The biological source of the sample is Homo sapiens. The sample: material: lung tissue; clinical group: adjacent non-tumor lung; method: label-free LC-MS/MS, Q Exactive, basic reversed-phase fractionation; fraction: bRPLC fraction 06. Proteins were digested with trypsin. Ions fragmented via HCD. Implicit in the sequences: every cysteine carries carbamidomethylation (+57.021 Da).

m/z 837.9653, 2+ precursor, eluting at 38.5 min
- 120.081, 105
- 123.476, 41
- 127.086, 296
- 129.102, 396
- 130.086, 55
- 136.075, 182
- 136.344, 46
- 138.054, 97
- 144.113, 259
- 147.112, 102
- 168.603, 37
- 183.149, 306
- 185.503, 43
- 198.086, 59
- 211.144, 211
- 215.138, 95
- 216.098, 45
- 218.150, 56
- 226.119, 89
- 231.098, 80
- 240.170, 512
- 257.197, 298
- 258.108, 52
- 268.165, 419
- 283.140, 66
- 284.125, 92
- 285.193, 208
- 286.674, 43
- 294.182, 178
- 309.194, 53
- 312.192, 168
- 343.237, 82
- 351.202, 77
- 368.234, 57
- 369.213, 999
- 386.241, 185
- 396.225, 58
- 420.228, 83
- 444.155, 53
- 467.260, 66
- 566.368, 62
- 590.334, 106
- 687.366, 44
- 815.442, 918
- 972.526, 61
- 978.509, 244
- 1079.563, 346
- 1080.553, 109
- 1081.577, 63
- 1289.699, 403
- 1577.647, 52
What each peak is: 147.112 y1; 218.150 y2; 420.228 y4; 590.334 y6; 815.442 y8; 978.509 y9; 1079.563 y10; 1289.699 y12; 285.193 b2; 386.241 b3; 129.102 y1-H2O; 130.086 y1-NH3; 687.366 y13-NH3^2; 268.165 b2-NH3; 368.234 b3-H2O; 369.213 b3-NH3; 144.113 a1; 257.197 a2; 183.149 internal-PI-CO; 211.144 internal-PI; 215.138 internal-LT; 226.119 internal-PQ; 283.140 internal-PQG; 294.182 internal-LTP-H2O; 312.192 internal-LTP; 396.225 internal-PQGL; 467.260 internal-PQGLA; 136.075 Imm-Y
Putative peptide: [Carbamyl]-KLTPITYPQGLAMAK
Match confidence: highly likely
Competing matches: K[Carbamyl]LTPITYPQGLAMAK (less likely)
The fragments leave the site open.
PTMs: carbamylation on the N-terminus
Chemical formula: C76H127N19O21S
Calculated monoisotopic mass: 1673.9175 Da
Error: -0.8 ppm
Backbone bonds with an ion: 9 of 14
Organism: Homo sapiens
Stretches of unproven order: K1-L2, P4-I5, P8-Q9, G10-L11, A12-M13